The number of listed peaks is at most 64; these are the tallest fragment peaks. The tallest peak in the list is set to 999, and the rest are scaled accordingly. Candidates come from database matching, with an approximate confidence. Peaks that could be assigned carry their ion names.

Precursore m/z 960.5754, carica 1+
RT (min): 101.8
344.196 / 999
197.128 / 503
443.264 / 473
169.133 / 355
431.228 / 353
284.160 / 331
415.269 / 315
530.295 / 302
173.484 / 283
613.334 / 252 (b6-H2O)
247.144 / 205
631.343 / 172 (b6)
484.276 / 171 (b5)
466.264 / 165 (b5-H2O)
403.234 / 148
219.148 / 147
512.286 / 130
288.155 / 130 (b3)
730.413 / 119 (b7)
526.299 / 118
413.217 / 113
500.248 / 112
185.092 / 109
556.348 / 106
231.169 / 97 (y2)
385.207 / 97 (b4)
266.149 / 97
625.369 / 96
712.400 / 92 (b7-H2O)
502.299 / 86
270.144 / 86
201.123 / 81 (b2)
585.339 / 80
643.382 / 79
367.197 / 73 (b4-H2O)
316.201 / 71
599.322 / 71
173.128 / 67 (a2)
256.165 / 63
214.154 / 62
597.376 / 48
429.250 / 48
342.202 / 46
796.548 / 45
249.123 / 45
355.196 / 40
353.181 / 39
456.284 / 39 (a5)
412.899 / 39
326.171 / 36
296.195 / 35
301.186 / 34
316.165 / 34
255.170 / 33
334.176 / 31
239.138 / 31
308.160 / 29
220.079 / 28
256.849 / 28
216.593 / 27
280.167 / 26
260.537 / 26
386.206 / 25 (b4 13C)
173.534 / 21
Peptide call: SLSPVFVIV
Probability: 0.99
PTMs: none
Elemental formula: C47H77N9O12
Calculated monoisotopic mass: 959.5692 Da
Precursor mass error: -1.1 ppm
Matched intensity: 19%
Backbone bonds with an ion: 6 of 8
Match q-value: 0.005
Taxon: Homo sapiens
Order not shown by the fragments: S1-L2, I8-V9

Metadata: Material from Homo sapiens was analysed. Experimental condition: run type: fraction series; strain: SK-N-MC expressing HLA-A*02:01; material: cells; health: Ewing sarcoma; treatment: untreated; extract: HLA class I peptides (bb7.2 immunoprecipitation); fraction: 7. Protease: none. Instrument of acquisition: Orbitrap Fusion.